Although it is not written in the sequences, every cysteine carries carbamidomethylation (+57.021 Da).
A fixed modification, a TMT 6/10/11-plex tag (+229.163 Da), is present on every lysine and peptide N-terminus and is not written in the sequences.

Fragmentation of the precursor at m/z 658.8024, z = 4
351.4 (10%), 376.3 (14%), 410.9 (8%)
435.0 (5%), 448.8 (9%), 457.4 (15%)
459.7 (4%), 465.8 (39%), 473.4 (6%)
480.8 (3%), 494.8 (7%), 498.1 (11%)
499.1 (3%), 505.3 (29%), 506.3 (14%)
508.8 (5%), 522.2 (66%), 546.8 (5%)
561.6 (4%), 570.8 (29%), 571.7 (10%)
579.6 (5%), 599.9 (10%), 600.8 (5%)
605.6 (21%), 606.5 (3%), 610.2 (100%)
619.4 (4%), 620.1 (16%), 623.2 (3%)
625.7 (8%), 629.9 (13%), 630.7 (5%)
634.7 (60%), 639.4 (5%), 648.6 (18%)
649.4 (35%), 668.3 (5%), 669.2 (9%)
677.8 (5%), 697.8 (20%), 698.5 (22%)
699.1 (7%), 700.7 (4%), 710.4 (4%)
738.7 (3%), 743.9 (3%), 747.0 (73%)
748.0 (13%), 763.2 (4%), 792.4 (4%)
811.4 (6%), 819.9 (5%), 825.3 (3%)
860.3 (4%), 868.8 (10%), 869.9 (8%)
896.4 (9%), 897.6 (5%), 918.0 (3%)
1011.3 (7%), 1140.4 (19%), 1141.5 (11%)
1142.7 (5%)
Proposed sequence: ASLS(+79.97)PMDEPVPDSES(+79.97)PVEK, probability 0.75 or AS(+79.97)LSPMDEPVPDSES(+79.97)PVEK, probability 0.15 or ASLS(+79.97)PMDEPVPDS(+79.97)ESPVEK, probability 0.05
Too few site-determining ions to place the modification firmly.
Source protein: Microtubule-associated protein 1B (Map1b, P14873) | Residues: 1370-1388
Peak identities, assuming the first:
- 610.2: b9-H2O^2
- 747.0: y11^2
- 634.7: p-H3PO4^4
- 505.3: y2
- 570.8: b9-H3PO4^2 or b8^2
- 698.5: y10^2
- 1140.4: b8
- 648.6: y9^2
- 620.1: b10-H3PO4^2
- 376.3: y1
- 1141.5: b8 M+1
- 868.8: y13^2
- 599.9: y9-H3PO4^2
- 351.4: y4^2
- 669.2: b10^2
- 448.8: b6^2
- 896.4: b6
- 1011.3: b7
- 473.4: a3
- 811.4: y12^2
- 897.6: b6 M+1
- 819.9: y13-H3PO4^2
- 619.4: b9^2

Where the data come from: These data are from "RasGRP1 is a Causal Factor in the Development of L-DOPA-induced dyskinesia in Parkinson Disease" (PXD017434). The sample comes from Mus musculus. The study asks how striatal RasGRP1 contributes to L-DOPA-induced dyskinesia in a 6-hydroxydopamine lesioned mouse model of Parkinson disease. Striatum from wild type and RasGRP1 knockout mice treated with L-DOPA was analysed by TMT-labelled phosphoproteomics, with both genotypes multiplexed in each plex. Sample conditions: material: striatum; treatment: L-DOPA; extract: phosphopeptide enrichment (Fe-NTA). Proteolysis: trypsin. The spectra come from Orbitrap Fusion, and fragmentation was by CID. The fragment scans are low resolution (about ±0.5 m/z).